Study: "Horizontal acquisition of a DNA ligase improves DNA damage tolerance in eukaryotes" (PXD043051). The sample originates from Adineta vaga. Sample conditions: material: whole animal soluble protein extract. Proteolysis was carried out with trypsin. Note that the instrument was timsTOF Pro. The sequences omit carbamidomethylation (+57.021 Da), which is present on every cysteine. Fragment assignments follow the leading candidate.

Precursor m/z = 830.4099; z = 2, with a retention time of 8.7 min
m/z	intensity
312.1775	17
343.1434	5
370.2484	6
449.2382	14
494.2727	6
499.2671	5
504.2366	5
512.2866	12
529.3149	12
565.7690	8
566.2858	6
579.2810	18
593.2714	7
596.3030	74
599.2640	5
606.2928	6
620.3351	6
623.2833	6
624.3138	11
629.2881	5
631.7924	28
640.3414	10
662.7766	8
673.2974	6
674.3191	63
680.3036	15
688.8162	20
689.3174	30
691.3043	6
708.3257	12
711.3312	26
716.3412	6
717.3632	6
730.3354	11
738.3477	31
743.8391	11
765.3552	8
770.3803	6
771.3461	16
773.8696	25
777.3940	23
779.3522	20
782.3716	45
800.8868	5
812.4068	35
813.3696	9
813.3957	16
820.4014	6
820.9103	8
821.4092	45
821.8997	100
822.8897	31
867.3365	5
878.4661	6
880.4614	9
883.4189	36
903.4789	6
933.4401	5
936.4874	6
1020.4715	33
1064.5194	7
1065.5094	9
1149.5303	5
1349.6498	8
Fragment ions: 312.1775 y2 +HR; 449.2382 y3 +H; 596.3030 y4 +F; 711.3312 y5 +D; 782.3716 y6 +A; 883.4189 y7 +T; 1020.4715 y8 +H; 631.7924 y10(2+) +NQ; 688.8162 y11(2+) +N; 738.3477 y12(2+) +V; 773.8696 y13(2+) +A; 512.2866 b5; 640.3414 b6 +Q; 777.3940 b7 +H; 1064.5194 b10 +TAD; 606.2928 b11(2+) +F; 579.2810 y4-NH3; 765.3552 y6-NH3; 565.7690 y9-H2O(2+); 623.2833 y10-NH3(2+); 680.3036 y11-NH3(2+); 494.2727 b5-H2O; 821.4092 parent-H2O(2+); 821.8997 parent-NH3(2+); 689.3174 y11(2+)+i
Peptide call: IAVNNQHTADFHHR (very high, 99%)
Modified residues: none
Calculated monoisotopic mass: 1658.8026 Da
Error: +1.6 ppm
Share of listed intensity explained: 61%
Backbone bonds with an ion: 12 of 13
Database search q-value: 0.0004
Order not fixed by the main ion series: H13-R14